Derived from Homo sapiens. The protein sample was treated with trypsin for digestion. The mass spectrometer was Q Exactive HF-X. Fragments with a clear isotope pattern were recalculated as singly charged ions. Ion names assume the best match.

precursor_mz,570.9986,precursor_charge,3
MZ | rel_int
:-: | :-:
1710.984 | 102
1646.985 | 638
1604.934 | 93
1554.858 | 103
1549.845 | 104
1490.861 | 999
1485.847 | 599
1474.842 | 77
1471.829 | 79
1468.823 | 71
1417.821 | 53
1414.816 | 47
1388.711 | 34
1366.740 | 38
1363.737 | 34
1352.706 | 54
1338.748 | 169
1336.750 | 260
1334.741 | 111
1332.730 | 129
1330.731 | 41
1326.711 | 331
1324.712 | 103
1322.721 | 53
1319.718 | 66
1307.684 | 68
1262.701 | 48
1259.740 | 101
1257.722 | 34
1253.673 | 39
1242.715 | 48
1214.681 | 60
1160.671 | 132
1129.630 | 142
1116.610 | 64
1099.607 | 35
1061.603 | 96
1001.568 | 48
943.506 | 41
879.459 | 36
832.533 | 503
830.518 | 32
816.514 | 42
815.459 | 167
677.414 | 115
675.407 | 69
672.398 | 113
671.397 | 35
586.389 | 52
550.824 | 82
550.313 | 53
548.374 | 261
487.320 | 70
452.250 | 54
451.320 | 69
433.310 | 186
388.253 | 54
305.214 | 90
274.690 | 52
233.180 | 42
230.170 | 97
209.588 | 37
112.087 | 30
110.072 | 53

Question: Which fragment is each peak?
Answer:
y(1): 451.320
y(2): 548.374
y(2) 2+: 274.690
y(5): 832.533
y(7): 1061.603
y(8): 1160.671
y(9): 1259.740
b(1): 452.250
b(5): 879.459
y(1)-H2O: 433.310
y(9)-NH3: 1242.715
b(2)-CH4SO: 487.320
b(3)-CH4SO: 586.389
b(5)-CH4SO: 815.459
precursor: 1710.984
immonium R-NH3: 112.087
cleaved tag: 305.214

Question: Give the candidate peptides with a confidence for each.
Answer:
1. (tmtpro)-M(ox)VVNDAGRPK(tmtpro) (confidence 99%)

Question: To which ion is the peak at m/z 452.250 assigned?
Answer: The ion b(1) gives the peak at m/z 452.250; it corresponds to the first residue (M), charge 1+.